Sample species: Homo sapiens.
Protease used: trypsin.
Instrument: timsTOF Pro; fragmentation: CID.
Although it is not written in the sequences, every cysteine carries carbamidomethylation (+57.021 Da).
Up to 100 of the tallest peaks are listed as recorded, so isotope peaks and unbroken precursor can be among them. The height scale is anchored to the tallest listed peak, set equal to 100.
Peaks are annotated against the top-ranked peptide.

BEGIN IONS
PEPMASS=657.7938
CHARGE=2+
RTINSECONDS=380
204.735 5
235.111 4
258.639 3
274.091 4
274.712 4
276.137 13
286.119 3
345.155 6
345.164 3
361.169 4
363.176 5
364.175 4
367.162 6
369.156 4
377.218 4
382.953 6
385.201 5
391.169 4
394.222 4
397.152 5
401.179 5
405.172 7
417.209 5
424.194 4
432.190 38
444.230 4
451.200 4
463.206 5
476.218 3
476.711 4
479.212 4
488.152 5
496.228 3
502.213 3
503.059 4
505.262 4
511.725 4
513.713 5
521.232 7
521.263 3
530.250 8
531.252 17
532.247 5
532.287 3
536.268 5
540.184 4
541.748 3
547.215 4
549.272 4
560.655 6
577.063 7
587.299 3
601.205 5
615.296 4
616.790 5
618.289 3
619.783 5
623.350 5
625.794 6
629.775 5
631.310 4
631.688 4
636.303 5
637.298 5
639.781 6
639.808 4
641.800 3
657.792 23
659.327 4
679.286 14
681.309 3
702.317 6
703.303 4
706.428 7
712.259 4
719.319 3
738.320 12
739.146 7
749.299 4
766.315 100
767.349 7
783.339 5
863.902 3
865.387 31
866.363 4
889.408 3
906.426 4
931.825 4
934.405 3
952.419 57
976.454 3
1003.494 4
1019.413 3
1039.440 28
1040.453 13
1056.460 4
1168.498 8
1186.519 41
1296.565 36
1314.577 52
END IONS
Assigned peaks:
235.111 → int FS
276.137 → b3
345.155 → b4-H2O
424.194 → y9-H2O++
432.190 → b5-H2O
476.711 → y10++
511.725 → y11-NH3++
531.252 → b6-H2O
532.247 → y6
549.272 → b6
618.289 → b7-H2O
625.794 → precursor-CH4SO++
636.303 → b7
657.792 → precursor++
679.286 → y7
702.317 → y8-CH4SO
749.299 → y8-NH3
766.315 → y8
783.339 → b8
865.387 → y9
934.405 → y10-H2O
952.419 → y10
1039.440 → y11
1168.498 → y12-H2O
1186.519 → y12
1314.577 → precursor
Assignment: GAFSSVSM[Oxidation]S[Formyl]GGAGR (0.80)
Neutral mass: 1313.573 Da